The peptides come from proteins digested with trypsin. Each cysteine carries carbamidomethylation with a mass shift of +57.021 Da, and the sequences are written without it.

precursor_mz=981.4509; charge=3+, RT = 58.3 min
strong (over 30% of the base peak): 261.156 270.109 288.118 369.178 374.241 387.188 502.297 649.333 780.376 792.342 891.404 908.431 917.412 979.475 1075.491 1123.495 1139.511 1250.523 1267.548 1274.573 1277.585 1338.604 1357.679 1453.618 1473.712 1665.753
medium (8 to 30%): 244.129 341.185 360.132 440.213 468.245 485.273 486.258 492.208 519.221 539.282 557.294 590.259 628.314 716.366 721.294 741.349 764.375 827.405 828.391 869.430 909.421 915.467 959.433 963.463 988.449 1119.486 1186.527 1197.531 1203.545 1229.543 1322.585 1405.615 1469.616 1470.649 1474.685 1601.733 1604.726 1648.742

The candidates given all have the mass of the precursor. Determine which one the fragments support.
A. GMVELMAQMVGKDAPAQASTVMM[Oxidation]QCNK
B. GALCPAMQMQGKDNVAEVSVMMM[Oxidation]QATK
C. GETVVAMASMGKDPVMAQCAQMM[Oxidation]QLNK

Pick C, GETVVAMASMGKDPVMAQCAQMM[Oxidation]QLNK.

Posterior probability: 98%
Assigned peaks: 261.156 y(2), 374.241 y(3), 502.297 y(4), 649.333 y(5), 780.376 y(6), 908.431 y(7), 979.475 y(8), 1139.511 y(9), 1267.548 y(10), 1338.604 y(11), 1469.616 y(12), 1665.753 y(14), 288.118 b(3), 387.188 b(4), 486.258 b(5), 557.294 b(6), 1277.585 b(13), 1473.712 b(15), 1604.726 b(16), 244.129 y(2)-NH3, 485.273 y(4)-NH3, 891.404 y(7)-NH3, 915.467 y(8)-CH4SO, 1250.523 y(10)-NH3, 1648.742 y(14)-NH3, 1119.486 y(20)-NH3++, 270.109 b(3)-H2O, 369.178 b(4)-H2O, 468.245 b(5)-H2O, 539.282 b(6)-H2O, 741.349 b(8)-H2O, 828.391 b(9)-H2O, 959.433 b(10)-H2O, 360.132 internal AQC